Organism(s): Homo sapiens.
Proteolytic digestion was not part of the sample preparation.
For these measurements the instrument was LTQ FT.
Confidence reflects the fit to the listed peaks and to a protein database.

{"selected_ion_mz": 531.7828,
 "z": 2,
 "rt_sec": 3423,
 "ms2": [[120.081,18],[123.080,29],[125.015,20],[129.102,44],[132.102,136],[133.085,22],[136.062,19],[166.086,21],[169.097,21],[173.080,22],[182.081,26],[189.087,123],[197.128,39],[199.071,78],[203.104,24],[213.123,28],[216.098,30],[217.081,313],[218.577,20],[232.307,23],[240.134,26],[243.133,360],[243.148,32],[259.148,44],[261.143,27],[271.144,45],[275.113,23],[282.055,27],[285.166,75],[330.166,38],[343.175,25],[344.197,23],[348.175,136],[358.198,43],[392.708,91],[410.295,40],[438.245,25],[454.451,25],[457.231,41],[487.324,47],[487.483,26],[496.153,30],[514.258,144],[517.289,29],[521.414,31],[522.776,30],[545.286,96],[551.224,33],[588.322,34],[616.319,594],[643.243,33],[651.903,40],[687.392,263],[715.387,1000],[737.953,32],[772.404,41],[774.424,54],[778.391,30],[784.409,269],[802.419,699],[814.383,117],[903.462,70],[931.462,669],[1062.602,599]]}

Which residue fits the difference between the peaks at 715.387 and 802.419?
The observed gap, 87.032, agrees with the residue mass of serine (S), 87.032.

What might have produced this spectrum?
RQPYAVSEL
Est. probability: 0.99
Other contenders: -

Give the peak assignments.
715.39 [b6] | 802.42 [b7] | 931.46 [b8] | 616.32 [b5] | 243.13 [y2-18] | 217.08 [SE internal] | 784.41 [b7-18] | 687.39 [a6] | 348.18 [y3] | 132.10 [y1] | 189.09 [SE-28 internal] | 545.29 [b4] | 392.71 [b7-18(2+)] | 199.07 [SE-18 internal] | 285.17 [b2] | 903.46 [a8] | 774.42 [a7] | 358.20 [b6(2+)] | 457.23 [b8-18(2+)] | 330.17 [y3-18] | 588.32 [a5] | 778.39 [y7] | 522.78 [p-18(2+)] | 517.29 [a4] | 261.14 [y2]

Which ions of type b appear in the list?
b2, b4, b5, b6, b7 and b8.

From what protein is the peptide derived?
Large ribosomal subunit protein uL4 (RPL4, P36578), residues 49 to 57.